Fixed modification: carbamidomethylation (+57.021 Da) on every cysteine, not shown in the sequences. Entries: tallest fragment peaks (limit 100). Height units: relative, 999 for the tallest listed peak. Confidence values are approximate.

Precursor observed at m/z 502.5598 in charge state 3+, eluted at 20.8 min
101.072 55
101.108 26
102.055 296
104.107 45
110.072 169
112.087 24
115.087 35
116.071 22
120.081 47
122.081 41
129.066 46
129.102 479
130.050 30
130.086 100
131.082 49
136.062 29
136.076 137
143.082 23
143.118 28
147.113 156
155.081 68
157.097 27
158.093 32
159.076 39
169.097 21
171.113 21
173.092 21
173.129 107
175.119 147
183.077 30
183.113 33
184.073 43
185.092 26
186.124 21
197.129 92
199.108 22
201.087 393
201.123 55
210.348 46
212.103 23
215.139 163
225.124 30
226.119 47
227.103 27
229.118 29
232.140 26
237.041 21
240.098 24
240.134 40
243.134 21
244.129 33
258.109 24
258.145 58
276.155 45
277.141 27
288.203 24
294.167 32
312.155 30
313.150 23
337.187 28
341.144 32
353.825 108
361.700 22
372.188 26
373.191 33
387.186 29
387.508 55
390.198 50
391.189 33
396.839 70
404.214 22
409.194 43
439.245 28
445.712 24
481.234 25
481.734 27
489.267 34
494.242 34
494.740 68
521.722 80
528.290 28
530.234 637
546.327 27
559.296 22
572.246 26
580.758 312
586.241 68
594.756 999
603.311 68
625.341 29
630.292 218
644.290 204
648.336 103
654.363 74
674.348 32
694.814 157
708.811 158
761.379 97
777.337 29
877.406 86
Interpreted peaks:
E immonium: 102.055
H immonium: 110.072
R-17 immonium: 112.087
Y immonium: 136.076
y2-18: 201.087
b2-18: 276.155
b2-17: 277.141
b2: 294.167
b6(2+): 391.189
b3: 409.194
b8-17(2+): 521.722
b8(2+): 530.234
b9-17(2+): 586.241
b9(2+): 594.756
b10(2+): 644.290
b11(2+): 708.811
Rank 1: HRDSERYDEVEA
Assignment confidence: firm
Modifications: none
Elemental formula: C61H92N20O25
Theoretical neutral mass: 1504.6542 Da
Error: +2.2 ppm
Explained intensity: 41%
Backbone bonds with an ion: 7 of 11
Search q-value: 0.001
Residues whose order the peaks leave open: H1-R2, S4-R6, Y7-D8

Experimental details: Organism(s): Macrostomum lignano. Protease used: trypsin. Spectra were acquired by HCD fragmentation; the instrument was Q Exactive.